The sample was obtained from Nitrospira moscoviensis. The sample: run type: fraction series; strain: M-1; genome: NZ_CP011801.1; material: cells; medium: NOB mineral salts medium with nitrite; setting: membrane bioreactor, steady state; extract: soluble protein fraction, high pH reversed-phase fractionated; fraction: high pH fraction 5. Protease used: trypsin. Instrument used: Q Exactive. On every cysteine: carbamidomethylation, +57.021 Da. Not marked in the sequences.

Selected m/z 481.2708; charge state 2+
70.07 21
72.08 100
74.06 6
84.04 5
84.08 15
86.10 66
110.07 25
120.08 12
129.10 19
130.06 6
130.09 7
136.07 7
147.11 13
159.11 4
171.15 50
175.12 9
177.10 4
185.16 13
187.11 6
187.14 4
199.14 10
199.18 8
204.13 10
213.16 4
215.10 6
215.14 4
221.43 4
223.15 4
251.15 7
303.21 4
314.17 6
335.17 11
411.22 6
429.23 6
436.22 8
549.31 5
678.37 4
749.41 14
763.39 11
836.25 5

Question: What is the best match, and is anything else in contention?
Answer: VVDVLTMGK
ID confidence: high

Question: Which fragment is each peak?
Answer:
mz,ion
72.08,immonium V
86.10,immonium L/I
171.15,a2
129.10,y1-H2O
84.08,immonium K-NH3
185.16,int(VL-CO)
147.11,y1
763.39,y7
335.17,y3
204.13,y2
199.14,b2
436.22,y4
130.09,y1-NH3
215.10,int(VD)
187.11,y2-NH3
314.17,b3
74.06,immonium T
549.31,y5
187.14,int(LT-CO)
213.16,int(VL)
215.14,int(LT)

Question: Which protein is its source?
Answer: UDP-N-acetylglucosamine 1-carboxyvinyltransferase (murA, A0A0K2G8H1), residues 47 to 55.

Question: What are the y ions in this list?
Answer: y1, y2, y3, y4, y5 and y7.

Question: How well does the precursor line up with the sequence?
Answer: Error -4.5 ppm vs. calculated m/z 481.2730.